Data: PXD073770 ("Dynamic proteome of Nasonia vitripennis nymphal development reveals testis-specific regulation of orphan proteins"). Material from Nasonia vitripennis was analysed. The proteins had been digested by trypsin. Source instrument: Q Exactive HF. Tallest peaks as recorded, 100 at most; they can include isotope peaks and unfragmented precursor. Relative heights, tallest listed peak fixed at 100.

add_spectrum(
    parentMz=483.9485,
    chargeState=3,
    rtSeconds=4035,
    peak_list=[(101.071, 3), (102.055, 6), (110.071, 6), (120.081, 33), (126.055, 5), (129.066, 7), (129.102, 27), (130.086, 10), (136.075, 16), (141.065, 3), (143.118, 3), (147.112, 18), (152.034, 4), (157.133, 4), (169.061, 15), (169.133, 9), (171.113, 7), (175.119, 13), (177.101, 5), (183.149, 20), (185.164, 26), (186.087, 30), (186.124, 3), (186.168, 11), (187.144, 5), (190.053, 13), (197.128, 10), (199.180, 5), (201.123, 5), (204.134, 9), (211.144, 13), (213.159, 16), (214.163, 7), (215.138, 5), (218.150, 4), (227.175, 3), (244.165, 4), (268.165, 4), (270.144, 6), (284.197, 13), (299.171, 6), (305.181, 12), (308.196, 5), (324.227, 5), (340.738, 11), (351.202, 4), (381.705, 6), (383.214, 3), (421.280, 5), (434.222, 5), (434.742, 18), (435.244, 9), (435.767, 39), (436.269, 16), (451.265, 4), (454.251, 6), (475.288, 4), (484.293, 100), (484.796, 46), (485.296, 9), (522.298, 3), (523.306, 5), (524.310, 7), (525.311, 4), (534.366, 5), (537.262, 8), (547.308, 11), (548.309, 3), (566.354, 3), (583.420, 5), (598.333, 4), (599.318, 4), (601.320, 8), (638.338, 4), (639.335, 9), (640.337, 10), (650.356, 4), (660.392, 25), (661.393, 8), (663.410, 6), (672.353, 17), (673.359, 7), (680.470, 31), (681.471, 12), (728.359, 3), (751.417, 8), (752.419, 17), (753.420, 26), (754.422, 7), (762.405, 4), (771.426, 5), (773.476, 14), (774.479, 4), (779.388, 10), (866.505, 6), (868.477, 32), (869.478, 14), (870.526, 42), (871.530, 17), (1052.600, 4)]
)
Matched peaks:
175.119  y1 +R
383.214  y3 +AH
454.251  y4 +A
601.320  y5 +F
672.353  y6 +A
771.426  y7 +V
868.477  y8 +P
434.742  y8++
1052.600  y10 +AL
186.087  b2 +GQ
299.171  b3 +L
169.061  b2-NH3
451.265  b5-H2O
268.165  PVA internal
284.197  LVA internal
101.071  imm. Q
110.071  imm. H
120.081  imm. F
435.244  y8++ isotope
673.359  y6 isotope
869.478  y8 isotope
Interpretation: GQLVALPVAFAAHR
ID confidence: 99%
Modifications: none | Elemental formula: C67H108N20O16 | Precursor error: -1.1 ppm | Share of listed intensity explained: 22% | Bonds covered: 10 of 13 | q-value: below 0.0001 | Precursor neutral mass: 1448.824 Da | Stretches of unproven order: G1-Q2, A5-L6, A12-H13